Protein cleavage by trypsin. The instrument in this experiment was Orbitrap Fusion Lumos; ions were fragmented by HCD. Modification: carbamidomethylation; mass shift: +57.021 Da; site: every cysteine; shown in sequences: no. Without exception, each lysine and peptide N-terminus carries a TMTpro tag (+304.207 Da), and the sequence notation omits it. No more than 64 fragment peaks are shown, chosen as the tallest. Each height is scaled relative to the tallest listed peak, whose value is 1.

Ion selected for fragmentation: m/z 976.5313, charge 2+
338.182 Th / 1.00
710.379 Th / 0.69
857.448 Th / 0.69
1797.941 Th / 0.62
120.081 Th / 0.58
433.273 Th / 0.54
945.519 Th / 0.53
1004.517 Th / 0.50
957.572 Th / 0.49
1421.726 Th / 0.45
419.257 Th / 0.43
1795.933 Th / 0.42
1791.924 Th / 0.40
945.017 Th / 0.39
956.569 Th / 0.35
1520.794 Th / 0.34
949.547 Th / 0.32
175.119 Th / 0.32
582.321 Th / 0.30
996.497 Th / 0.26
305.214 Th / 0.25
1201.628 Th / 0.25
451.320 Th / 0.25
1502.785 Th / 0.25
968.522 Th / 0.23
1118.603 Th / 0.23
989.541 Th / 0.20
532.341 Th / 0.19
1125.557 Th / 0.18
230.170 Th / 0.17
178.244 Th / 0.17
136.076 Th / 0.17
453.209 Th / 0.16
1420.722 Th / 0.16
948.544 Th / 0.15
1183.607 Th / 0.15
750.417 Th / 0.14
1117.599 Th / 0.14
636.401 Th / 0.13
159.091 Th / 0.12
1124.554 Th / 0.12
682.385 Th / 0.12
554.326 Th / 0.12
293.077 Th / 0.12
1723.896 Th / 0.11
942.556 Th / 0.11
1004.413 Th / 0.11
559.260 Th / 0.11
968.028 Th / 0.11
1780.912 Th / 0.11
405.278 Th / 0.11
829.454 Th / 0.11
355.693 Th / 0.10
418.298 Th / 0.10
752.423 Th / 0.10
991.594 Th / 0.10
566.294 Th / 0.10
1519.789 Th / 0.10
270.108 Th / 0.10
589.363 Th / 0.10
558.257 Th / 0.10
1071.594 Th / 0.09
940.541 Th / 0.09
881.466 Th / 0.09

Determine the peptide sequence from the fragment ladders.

For the precursor at m/z 976.5313 in charge state 2+, the neutral mass is 1951.048 Da.

y ions, from the C-terminus, starting at water plus a proton (19.018):
y1 175.119: +156.101 = R
y? 956.569: +781.450 = an unresolved gap
y? 1071.594: +115.025 = D
y? 1420.722: +349.128 = a gap (could be W + Y, in either order)
y? 1519.789: +99.067 = V
Step from the final y ion to the whole peptide (MH+): 432.27 = Q with the terminal +304.21

b ladder, read from the N-terminal end, beginning with a proton (1.007):
b1 433.273: +432.266 = Q with the terminal +304.21
b2 532.341: +99.068 = V
b3 589.363: +57.022 = G
b4 752.423: +163.060 = Y
b5 881.466: +129.043 = E
b6 996.497: +115.031 = D
b7 1124.554: +128.057 = Q

The complement of y 175.119 lies 653.39 from b 1124.554: an unresolved gap

Reading, N- to C-terminus: QVGYEDQ<653.39>R (unresolved stretches are given as masses).

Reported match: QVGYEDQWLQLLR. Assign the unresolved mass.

- WLQLL: calculated 653.390, observed 653.39
Calculated mass 1951.049 Da; observed 1951.048 Da.

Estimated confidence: 99%
Assigned peaks:
- 136.076: immonium Y
- 159.091: immonium W
- 175.119: y1
- 305.214: cleaved tag
- 405.278: a1
- 433.273: b1
- 532.341: b2
- 589.363: b3
- 752.423: b4
- 881.466: b5
- 956.569: y7
- 996.497: b6
- 1071.594: y8
- 1124.554: b7
- 1183.607: y9-NH3
- 1420.722: y11
- 1519.789: y12